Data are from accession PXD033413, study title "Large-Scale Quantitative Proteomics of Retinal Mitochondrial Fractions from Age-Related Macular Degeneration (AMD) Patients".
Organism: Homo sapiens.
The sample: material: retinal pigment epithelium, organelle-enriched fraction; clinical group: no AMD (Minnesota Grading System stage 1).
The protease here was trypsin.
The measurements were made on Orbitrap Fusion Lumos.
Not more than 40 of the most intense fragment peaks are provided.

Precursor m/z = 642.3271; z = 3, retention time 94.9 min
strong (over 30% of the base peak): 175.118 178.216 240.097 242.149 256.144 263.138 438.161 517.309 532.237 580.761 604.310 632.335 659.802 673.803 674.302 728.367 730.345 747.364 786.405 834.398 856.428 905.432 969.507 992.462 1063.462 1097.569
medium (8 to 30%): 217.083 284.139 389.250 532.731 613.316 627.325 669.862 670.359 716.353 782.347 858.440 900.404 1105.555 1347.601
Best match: EQESIIQQLQTSLHDR - 99%
Elemental formula: C80H133N25O30; Error: -2.9 ppm; Backbone bonds with an ion: 8 of 15; Protein: Myomegalin (PDE4DIP, Q5VU43); Position in protein: 575-590; Taxon: Homo sapiens; Precursor neutral mass: 1923.959 Da; Residues the ladder does not order: E1-I5, S12-D15
Peak identities: {"175.118": "y1", "627.325": "y5", "728.367": "y6", "856.428": "y7", "969.507": "y8", "1097.569": "y9", "613.316": "y10 2+", "669.862": "y11 2+", "604.310": "y10-H2O 2+", "240.097": "b2-H2O", "670.359": "y11 2+ 13C"}
Probably mixed in: TTFFHHEYPWILSASDDQTIR (4+, m/z 641.81): y3 389.250, y4 517.309, y5 632.335, y6 747.364, y7 834.398, b7 900.404, y8 905.432, y9 992.462, b8 1063.462